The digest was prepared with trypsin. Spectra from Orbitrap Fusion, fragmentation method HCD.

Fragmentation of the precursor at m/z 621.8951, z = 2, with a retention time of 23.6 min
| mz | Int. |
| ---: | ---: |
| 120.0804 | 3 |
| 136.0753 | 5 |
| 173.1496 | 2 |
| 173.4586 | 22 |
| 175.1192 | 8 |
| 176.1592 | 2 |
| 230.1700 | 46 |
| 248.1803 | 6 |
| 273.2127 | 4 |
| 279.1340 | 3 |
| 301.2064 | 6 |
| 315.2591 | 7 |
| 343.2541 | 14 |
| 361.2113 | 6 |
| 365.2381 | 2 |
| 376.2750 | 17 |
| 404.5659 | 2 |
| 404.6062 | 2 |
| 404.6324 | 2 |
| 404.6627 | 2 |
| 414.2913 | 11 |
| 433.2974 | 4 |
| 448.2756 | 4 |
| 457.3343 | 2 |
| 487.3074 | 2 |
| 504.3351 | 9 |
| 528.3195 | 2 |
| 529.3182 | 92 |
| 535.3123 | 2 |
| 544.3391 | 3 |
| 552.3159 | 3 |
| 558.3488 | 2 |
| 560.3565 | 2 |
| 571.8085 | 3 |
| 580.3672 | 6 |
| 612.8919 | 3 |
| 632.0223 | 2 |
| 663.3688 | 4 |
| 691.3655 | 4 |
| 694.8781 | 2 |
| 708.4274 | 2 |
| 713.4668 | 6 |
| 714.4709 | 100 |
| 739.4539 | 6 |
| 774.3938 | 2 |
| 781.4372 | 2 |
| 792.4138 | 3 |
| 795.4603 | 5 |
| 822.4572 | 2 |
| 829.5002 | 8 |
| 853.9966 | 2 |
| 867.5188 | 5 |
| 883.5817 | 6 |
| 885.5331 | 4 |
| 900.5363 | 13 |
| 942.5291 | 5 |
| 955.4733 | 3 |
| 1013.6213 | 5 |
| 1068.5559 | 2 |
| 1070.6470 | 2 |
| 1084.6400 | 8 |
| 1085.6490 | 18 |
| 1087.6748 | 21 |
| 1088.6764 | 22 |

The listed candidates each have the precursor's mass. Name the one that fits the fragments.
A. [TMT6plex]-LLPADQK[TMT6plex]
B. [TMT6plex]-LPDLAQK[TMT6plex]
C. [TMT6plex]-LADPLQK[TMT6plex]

[TMT6plex]-LADPLQK[TMT6plex] (C).

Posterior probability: 98%
What each peak is:
230.1700 → whole tag
315.2591 → a1
343.2541 → b1
376.2750 → y1
414.2913 → b2
487.3074 → y2-NH3
504.3351 → y2
529.3182 → b3
612.8919 → precursor-H2O^2
714.4709 → y4
739.4539 → b5
829.5002 → y5
867.5188 → b6
900.5363 → y6
Apparently also in the isolation window: [TMT6plex]-AFSQFGK[TMT6plex] (2+), giving y2 433.2974, b2 448.2756, y3 580.3672, b4 663.3688, y4 708.4274, y5 795.4603, y6 942.5291